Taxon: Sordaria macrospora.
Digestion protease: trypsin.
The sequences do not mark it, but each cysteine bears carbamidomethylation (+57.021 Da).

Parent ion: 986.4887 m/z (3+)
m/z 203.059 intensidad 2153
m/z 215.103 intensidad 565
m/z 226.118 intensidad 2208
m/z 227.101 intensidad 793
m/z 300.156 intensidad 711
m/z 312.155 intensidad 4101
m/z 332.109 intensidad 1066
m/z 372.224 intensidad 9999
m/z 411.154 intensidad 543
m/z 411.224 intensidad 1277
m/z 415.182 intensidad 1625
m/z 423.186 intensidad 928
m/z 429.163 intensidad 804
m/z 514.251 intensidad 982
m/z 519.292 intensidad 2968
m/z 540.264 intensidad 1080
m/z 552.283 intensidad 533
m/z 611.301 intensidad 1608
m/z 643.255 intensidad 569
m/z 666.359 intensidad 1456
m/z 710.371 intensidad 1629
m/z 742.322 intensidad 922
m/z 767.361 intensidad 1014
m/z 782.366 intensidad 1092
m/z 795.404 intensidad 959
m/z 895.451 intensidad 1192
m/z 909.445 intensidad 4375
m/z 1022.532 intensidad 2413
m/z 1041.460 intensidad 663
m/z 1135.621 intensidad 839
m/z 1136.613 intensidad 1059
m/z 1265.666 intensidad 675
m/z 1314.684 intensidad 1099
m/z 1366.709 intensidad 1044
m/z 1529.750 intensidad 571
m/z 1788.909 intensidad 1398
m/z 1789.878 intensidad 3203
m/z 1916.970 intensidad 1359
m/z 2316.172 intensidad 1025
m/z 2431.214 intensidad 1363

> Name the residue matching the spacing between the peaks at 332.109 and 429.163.
The peaks are 97.054 apart, matching proline (P) with residue mass 97.053.

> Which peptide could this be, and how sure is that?
SDEPVDVEAVKPYYTELINEFFPQK - 99%

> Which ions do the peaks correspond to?
- internal VD, 215.103
- internal PQ, 226.118
- internal EP, 227.101
- internal VEA, 300.156
- internal PVD, 312.155
- b3, 332.109
- y3, 372.224
- b4-H2O, 411.154
- internal PVDV, 411.224
- internal DVEA, 415.182
- b4, 429.163
- y4, 519.292
- internal PVDVE, 540.264
- internal KPYY, 552.283
- internal PVDVEA, 611.301
- b6, 643.255
- y5, 666.359
- b7, 742.322
- internal PYYTEL, 767.361
- y6, 795.404
- y7, 909.445
- y8, 1022.532
- b10, 1041.460
- y9, 1135.621
- y15, 1916.970

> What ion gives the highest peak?
m/z: 372.224 | Ion: y3 | Description: the last 3 residues (PQK), charge 1+

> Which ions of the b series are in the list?
b3, b4, b6, b7 and b10.

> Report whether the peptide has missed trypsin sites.
No site was missed.